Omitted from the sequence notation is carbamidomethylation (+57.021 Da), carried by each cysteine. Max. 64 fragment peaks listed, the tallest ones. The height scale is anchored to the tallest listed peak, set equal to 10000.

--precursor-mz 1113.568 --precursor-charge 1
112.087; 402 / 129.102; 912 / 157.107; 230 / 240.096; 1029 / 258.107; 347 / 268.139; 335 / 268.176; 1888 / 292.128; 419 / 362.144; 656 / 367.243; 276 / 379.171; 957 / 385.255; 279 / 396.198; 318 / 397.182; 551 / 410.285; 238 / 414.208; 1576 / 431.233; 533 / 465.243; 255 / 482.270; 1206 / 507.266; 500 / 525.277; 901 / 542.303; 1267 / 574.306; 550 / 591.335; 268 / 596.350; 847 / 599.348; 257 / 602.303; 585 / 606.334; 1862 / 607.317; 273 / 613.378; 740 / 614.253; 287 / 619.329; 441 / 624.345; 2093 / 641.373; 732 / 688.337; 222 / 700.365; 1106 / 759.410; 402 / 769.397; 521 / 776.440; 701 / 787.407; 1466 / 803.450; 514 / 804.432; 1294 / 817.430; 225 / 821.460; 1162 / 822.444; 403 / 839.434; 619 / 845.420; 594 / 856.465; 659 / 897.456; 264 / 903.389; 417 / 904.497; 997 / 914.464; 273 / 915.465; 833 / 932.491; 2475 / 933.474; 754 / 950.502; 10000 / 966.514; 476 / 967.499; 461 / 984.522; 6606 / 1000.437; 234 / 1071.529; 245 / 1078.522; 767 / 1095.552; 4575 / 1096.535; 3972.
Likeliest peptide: EQRKVYQY, probability 99%
Modifications: none | Chemical formula: C50H76N14O15 | Calculated monoisotopic mass: 1112.5615 Da | Bonds covered: 7 of 7 | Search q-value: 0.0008 | From protein: Zinc finger E-box-binding homeobox 2 (ZEB2, O60315) | Measured neutral mass: 1112.561 Da | Residues whose order the peaks leave open: none
Peak identities:
112.087; 402 = R-NH3 immonium / 129.102; 912 = ? / 157.107; 230 = ? / 240.096; 1029 = ? / 258.107; 347 = b_2 / 268.139; 335 = ? / 268.176; 1888 = ? / 292.128; 419 = y_2-H2O / 362.144; 656 = ? / 367.243; 276 = ? / 379.171; 957 = ? / 385.255; 279 = ? / 396.198; 318 = ? / 397.182; 551 = ? / 410.285; 238 = ? / 414.208; 1576 = b_3 / 431.233; 533 = ? / 465.243; 255 = ? / 482.270; 1206 = ? / 507.266; 500 = ? / 525.277; 901 = b_4-NH3 / 542.303; 1267 = b_4 / 574.306; 550 = ? / 591.335; 268 = ? / 596.350; 847 = ? / 599.348; 257 = ? / 602.303; 585 = ? / 606.334; 1862 = ? / 607.317; 273 = ? / 613.378; 740 = a_5 / 614.253; 287 = ? / 619.329; 441 = ? / 624.345; 2093 = b_5-NH3 / 641.373; 732 = b_5 / 688.337; 222 = ? / 700.365; 1106 = y_5 / 759.410; 402 = ? / 769.397; 521 = ? / 776.440; 701 = a_6 / 787.407; 1466 = b_6-NH3 / 803.450; 514 = ? / 804.432; 1294 = b_6 / 817.430; 225 = ? / 821.460; 1162 = ? / 822.444; 403 = ? / 839.434; 619 = y_6-NH3 / 845.420; 594 = ? / 856.465; 659 = y_6 / 897.456; 264 = ? / 903.389; 417 = ? / 904.497; 997 = a_7 / 914.464; 273 = ? / 915.465; 833 = b_7-NH3 / 932.491; 2475 = b_7 / 933.474; 754 = ? / 950.502; 10000 = ? / 966.514; 476 = ? / 967.499; 461 = y_7-NH3 / 984.522; 6606 = y_7 / 1000.437; 234 = ? / 1071.529; 245 = ? / 1078.522; 767 = ? / 1095.552; 4575 = prec-H2O / 1096.535; 3972 = prec-NH3.

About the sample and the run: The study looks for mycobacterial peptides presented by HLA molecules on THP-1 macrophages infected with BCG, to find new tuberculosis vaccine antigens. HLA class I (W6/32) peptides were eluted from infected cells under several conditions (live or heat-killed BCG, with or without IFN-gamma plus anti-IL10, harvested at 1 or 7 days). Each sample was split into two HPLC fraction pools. Sample conditions: organism: Homo sapiens infected with Mycobacterium bovis BCG; strain: THP-1; material: macrophage-like cells (PMA-differentiated); treatment: infection with BCG-GFP; extract: HLA class I-bound peptides (W6/32 immunoprecipitation); fraction: pooled odd HPLC fractions. The analysis was done without digesting the sample with a protease. The instrument in this experiment was Orbitrap Fusion Lumos.